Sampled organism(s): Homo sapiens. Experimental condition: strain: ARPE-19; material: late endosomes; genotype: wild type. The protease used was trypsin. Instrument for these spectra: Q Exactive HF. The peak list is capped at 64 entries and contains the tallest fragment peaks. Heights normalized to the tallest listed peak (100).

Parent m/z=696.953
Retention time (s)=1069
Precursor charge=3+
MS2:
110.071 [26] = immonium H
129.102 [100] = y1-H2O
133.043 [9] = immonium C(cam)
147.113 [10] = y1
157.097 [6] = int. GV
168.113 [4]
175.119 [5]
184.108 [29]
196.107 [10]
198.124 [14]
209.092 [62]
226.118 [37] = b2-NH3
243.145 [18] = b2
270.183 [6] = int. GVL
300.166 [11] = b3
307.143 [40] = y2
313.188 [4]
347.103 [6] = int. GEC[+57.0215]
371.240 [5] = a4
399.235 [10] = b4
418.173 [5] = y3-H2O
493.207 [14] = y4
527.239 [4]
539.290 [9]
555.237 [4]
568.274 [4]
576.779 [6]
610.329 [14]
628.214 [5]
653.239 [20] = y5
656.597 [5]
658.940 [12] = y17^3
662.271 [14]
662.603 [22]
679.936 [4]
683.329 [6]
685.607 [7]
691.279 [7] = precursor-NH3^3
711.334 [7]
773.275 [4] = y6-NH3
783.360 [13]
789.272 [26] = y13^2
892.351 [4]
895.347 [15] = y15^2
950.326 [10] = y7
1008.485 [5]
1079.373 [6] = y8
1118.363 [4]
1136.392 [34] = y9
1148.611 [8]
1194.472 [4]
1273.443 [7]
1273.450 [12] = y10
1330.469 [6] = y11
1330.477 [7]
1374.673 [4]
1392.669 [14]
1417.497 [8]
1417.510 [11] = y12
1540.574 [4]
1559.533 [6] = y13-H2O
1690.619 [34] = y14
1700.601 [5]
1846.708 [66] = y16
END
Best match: NKGVLC[+57.0215]SGHGEC[+57.0215]HC[+57.0215]GEC[+57.0215]K
Confidence: 0.99
Not ruled out: none in contention
Calculated mass: 2087.8394 Da; From protein: Integrin beta-5 (ITGB5, P18084); Precursor neutral mass: 2087.837 Da; Stretches of unproven order: C12-H13, G15-E16